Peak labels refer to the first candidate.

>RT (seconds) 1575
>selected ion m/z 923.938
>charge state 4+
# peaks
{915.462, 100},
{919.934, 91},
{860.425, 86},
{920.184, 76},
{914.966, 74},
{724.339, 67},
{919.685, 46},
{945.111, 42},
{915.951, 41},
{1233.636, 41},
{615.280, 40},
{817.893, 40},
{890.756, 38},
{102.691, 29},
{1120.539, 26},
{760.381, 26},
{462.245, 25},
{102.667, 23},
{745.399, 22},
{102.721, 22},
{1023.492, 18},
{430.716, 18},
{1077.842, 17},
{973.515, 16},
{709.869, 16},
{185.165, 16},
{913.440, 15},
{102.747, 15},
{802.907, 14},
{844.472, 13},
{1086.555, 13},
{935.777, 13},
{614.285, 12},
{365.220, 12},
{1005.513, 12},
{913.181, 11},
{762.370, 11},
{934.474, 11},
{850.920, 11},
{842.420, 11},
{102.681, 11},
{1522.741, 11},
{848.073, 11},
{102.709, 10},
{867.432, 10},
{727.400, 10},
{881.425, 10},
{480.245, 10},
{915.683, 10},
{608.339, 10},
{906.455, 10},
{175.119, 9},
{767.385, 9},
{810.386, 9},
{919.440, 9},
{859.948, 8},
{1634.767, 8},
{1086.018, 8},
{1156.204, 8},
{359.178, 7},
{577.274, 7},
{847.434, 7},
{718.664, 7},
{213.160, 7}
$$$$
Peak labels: 175.119 y1, 359.178 b6^2, 430.716 y7^2, 462.245 y3, 577.274 y4, 615.280 b15^3, 724.339 b18^3, 810.386 y14-H2O^2, 842.420 y7-H2O, 848.073 b22^3, 860.425 y7, 890.756 b23^3, 915.462 b8, 919.440 precursor-H2O^4, 919.685 precursor-NH3^4, 919.934 precursor-NH3^4 M+1, 920.184 precursor-NH3^4 M+2, 945.111 b24^3, 1023.492 y8, 1077.842 b28^3, 1086.018 b18^2, 1522.741 y13
Peptide matches:
1. ARDMSRPTHYERNNDIVDLGSNQYPSVDWTR | 0.90
PTMs: none
Formula: C156H238N50O53S
Calculated mass: 3691.7186 Da
Backbone bonds with an ion: 10 of 30
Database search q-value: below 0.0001
Protein's organism: Akkermansia muciniphila
Observed mass: 3691.723 Da
Order not shown by the fragments: A1-R6, P7-T8, H9-D15, I16-D18, L19-N22, P25-V27, W29-T30
Probably co-isolated: LVDNGDFLEVHKDFAK, 2+, precursor 923.98. Ions: 213.160 b2, 365.220 y3, 480.245 y4, 608.339 y5, 745.399 y6, 844.472 y7, 973.515 y8

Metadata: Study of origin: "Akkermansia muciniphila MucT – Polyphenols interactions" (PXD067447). Species: Akkermansia muciniphila ATCC BAA-835. enzyme=trypsin. Instrument used: Orbitrap Exploris 480. Fragmentation used: HCD.